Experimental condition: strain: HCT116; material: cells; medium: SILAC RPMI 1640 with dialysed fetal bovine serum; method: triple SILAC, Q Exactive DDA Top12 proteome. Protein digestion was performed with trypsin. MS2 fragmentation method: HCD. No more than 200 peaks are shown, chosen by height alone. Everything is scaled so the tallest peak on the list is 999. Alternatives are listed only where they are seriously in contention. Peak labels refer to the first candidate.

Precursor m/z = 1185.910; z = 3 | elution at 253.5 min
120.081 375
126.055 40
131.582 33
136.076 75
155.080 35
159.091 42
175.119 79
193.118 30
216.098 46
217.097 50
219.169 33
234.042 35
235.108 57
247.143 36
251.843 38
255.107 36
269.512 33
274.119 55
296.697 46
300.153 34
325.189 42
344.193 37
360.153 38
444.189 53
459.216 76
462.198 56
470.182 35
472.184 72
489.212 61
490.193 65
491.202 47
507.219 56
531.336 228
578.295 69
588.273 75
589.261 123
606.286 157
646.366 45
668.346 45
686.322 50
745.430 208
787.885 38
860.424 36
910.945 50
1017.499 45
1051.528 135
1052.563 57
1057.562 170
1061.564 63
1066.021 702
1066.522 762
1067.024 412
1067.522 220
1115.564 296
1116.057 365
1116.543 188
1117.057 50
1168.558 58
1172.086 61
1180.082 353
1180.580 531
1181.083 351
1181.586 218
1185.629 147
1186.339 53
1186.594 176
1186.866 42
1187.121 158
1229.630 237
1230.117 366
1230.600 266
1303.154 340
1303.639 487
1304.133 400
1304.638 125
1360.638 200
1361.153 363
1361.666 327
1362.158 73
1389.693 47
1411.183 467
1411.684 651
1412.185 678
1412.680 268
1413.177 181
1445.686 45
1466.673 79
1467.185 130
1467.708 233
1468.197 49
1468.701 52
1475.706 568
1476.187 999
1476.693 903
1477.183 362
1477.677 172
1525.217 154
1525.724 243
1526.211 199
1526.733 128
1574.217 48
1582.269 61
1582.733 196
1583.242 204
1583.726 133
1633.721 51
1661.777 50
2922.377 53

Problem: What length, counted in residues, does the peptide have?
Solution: A total of 30 residues.

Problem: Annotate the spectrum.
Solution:
mz,ion
175.119,y1
531.336,y4
646.366,y5
745.430,y6
787.885,y12 2+
1017.499,y16 2+
1066.021,y17 2+
1115.564,y18 2+
1180.082,y19 2+
1229.630,y20 2+
1303.154,y21 2+
1360.638,y22 2+
1411.183,y23 2+
1475.706,y24 2+
1525.217,y25 2+
1582.269,y26 2+
235.108,b2
507.219,b5
606.286,b6
217.097,b2-H2O
274.119,b3-H2O
489.212,b5-H2O
490.193,b5-NH3
588.273,b6-H2O
589.261,b6-NH3
578.295,a6
216.098,int(TN)
247.143,int(FV)
360.153,int(SGTN)
444.189,int(PSQM)
686.322,int(PSQMLE)
120.081,imm(F)
159.091,imm(W)
1066.522,y17 2+ M+1
1067.024,y17 2+ M+2
1067.522,y17 2+ M+3
1116.057,y18 2+ M+1
1180.580,y19 2+ M+1
1181.083,y19 2+ M+2
1181.586,y19 2+ M+3
1411.684,y23 2+ M+1
1412.185,y23 2+ M+2
1412.680,y23 2+ M+3
1525.724,y25 2+ M+1

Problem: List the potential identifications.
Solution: FSGTNVETDFVEVPSQMLENWVWDVDSLRR
P(correct): 0.90
Runners-up: -